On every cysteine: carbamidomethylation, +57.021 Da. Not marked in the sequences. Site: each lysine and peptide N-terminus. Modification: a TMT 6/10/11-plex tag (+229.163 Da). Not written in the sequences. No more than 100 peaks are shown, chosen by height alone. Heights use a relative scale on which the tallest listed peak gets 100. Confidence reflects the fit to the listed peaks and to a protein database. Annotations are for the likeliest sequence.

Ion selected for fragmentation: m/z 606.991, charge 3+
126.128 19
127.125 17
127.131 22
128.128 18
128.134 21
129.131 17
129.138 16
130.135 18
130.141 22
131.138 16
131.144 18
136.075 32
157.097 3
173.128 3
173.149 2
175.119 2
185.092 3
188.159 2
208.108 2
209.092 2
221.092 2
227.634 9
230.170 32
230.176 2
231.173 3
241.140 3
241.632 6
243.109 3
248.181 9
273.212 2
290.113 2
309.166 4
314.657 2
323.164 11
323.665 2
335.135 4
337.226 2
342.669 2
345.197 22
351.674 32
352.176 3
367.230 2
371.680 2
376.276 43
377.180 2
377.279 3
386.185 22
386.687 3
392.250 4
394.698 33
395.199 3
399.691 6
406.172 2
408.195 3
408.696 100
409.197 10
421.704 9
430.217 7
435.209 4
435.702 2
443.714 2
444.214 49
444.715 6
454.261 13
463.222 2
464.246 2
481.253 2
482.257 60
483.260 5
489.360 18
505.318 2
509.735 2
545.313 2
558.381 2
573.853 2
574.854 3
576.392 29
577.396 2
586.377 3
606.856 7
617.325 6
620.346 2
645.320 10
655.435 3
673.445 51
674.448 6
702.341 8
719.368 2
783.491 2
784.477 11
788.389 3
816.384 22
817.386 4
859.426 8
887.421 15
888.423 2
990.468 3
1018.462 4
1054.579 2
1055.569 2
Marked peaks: 376.276: y1, 489.360: y2, 576.392: y3, 673.445: y4, 337.226: y4^2, 345.197: b1, 482.257: b2, 241.632: b2^2, 645.320: b3, 323.164: b3^2, 702.341: b4, 351.674: b4^2, 816.384: b5, 408.696: b5^2, 887.421: b6, 444.214: b6^2, 1018.462: b7, 509.735: b7^2, 558.381: y3-H2O, 655.435: y4-H2O, 783.491: y5-H2O, 784.477: y5-NH3, 392.250: y5-H2O^2, 464.246: b2-H2O, 342.669: b4-H2O^2, 399.691: b5-H2O^2, 435.209: b6-H2O^2, 435.702: b6-NH3^2, 454.261: a2, 617.325: a3, 788.389: a5, 859.426: a6, 990.468: a7, 157.097: internal PS-CO, 185.092: internal PS, 221.092: internal YG, 243.109: internal GNA, 335.135: internal YGN, 406.172: internal YGNA, 136.075: imm Y, 230.170: intact tag, 126.128: reporter ion, 127.125: reporter ion, 127.131: reporter ion, 128.128: reporter ion, 128.134: reporter ion, 129.131: reporter ion, 129.138: reporter ion, 130.135: reporter ion, 130.141: reporter ion, 131.138: reporter ion, 131.144: reporter ion, 231.173: intact tag 13C, 323.665: b3^2 13C, 352.176: b4^2 13C, 377.279: y1 13C, 409.197: b5^2 13C, 444.715: b6^2 13C, 483.260: b2 13C, 577.396: y3 13C, 674.448: y4 13C, 817.386: b5 13C, 888.423: b6 13C
Hits:
1) DHYGNAMQPSIK (confidence 0.99)
Elemental formula: C74[13C]8H129N19[15N]2O23S | Calculated mass: 1817.9500 Da | Share of listed intensity explained: 84%

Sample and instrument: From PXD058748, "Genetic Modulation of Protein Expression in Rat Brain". Species: Rattus norvegicus. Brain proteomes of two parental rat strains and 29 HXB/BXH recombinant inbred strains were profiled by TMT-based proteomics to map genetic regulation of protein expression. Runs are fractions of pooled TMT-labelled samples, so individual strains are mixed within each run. Digest: trypsin. Acquisition details: instrument Orbitrap Fusion, fragmentation HCD.